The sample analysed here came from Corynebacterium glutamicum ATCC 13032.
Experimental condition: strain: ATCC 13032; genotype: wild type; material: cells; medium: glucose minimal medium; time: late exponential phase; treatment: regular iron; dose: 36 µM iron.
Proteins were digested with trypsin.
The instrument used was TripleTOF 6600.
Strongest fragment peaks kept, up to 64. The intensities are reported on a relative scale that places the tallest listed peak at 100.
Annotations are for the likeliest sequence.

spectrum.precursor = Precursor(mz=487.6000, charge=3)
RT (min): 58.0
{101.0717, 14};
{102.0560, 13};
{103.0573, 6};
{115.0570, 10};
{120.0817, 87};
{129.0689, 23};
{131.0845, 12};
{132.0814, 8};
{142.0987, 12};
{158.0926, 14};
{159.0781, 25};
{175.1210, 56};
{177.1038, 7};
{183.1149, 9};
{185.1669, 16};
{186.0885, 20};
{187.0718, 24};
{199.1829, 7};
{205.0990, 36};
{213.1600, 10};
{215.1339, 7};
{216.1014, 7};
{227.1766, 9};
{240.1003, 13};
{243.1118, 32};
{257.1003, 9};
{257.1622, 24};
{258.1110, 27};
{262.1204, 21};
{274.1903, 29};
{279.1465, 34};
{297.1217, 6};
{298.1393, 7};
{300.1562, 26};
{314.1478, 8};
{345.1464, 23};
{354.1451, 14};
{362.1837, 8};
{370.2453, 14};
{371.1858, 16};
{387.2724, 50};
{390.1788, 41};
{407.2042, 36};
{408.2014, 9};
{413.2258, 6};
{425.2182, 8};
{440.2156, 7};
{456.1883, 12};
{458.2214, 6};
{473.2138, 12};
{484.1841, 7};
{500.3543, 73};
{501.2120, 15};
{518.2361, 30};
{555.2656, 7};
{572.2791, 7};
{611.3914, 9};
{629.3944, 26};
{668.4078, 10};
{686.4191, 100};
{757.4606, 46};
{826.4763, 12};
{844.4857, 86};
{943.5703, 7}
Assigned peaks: 101.07 = Imm-Q; 102.06 = Imm-E; 120.08 = Imm-F; 158.09 = y1-NH3; 159.08 = internal SA; 175.12 = y1; 177.10 = a2; 185.17 = internal LV-CO; 186.09 = internal GQ; 187.07 = internal GE; 199.18 = internal IL-CO; 205.10 = b2; 213.16 = internal LV; 227.18 = internal IL; 240.10 = internal AGE-H2O; 243.11 = internal GGQ; 257.16 = y2-NH3; 258.11 = internal AGE; 262.12 = b3; 274.19 = y2; 300.16 = internal GEI; 314.15 = internal GQQ; 362.18 = a4; 370.25 = y3-NH3; 387.27 = y3; 390.18 = b4; 500.35 = y4; 501.21 = b5-NH3; 518.24 = b5; 611.39 = y5-H2O; 629.39 = y5; 668.41 = y6-H2O; 686.42 = y6; 757.46 = y7; 826.48 = y8-H2O; 844.49 = y8; 943.57 = y9
Candidate peptides:
1. FGGQQVSAGEILVR 99%
Formula: C64H105N19O20
Monoisotopic mass: 1459.7783 Da
Cleavages seen: 12 of 13
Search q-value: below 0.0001
Observed mass: 1459.778 Da